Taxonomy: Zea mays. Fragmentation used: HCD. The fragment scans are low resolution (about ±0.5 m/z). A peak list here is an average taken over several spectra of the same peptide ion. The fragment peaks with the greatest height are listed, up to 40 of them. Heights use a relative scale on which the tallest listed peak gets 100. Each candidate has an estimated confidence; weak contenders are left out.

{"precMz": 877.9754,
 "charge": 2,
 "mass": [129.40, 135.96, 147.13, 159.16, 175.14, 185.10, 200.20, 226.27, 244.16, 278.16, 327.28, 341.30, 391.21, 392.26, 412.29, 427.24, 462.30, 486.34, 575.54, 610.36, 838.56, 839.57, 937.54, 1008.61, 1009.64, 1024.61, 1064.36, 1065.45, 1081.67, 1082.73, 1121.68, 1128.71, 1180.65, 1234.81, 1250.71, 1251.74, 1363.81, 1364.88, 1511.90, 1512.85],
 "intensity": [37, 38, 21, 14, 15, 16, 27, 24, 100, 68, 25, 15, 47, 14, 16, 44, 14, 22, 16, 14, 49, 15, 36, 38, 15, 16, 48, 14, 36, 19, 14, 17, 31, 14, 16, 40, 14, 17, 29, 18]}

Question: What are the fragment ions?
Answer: 244.16 = y2; 278.16 = b2; 391.21 = b3; 1251.74 = y13; 937.54 = y9; 1081.67 = y11; 1180.65 = y12; 1511.90 = b15; 226.27 = y2-H2O; 486.34 = b4-H2O; 147.13 = y1; 1082.73 = y11 M+1; 1512.85 = b15 M+1; 1364.88 = y14; 575.54 = b5; 1024.61 = y10; 341.30 = y3-H2O; 392.26 = b3 M+1

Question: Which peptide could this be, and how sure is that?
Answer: YNLLAVGSSHGALIDPK [99%]